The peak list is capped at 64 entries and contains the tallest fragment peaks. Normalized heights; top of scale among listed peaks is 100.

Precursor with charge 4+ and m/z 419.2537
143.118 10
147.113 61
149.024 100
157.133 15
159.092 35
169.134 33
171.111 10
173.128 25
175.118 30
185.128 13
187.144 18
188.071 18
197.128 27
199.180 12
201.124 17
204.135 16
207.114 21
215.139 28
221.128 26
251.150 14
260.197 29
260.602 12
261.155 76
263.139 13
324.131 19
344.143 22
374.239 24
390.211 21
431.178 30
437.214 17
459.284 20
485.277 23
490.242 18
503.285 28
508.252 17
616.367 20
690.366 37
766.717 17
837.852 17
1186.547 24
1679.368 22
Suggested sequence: LAGEHLKPVLLELGGK (prob. 99%)
Monoisotopic mass: 1672.9876 Da
Intensity explained: 34%
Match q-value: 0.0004
Source protein: Vanillin dehydrogenase (MMYC01_209593, A0A175VTI5)
Residues: 249-264
Protein's organism: Madurella mycetomatis
Measured neutral mass: 1672.986 Da
Order not shown by the fragments: L1-A2, G3-H5, L6-L10
Fragment matches: y1+ at 147.113, a2+ at 157.133, b2+ at 185.128, y2+ at 204.135, y3+ at 261.155, GEH internal at 324.131, y4+ at 374.239, GEHL internal at 437.214, y5-H2O+ at 485.277, b5-H2O+ at 490.242, y5+ at 503.285, b5+ at 508.252, y6+ at 616.367

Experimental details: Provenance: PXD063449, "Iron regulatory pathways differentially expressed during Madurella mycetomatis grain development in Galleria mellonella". Biological source: Madurella mycetomatis. The sample: strain: MM55; material: mycelia; treatment: iron limitation; time: 7 days; medium: iron-deplete yeast nitrogen base with glucose and glutamine, pH 6.5; extract: SDS lysate, FASP tryptic digest. Digestion was done with trypsin. Fragment spectra were generated by HCD and measured on Q Exactive.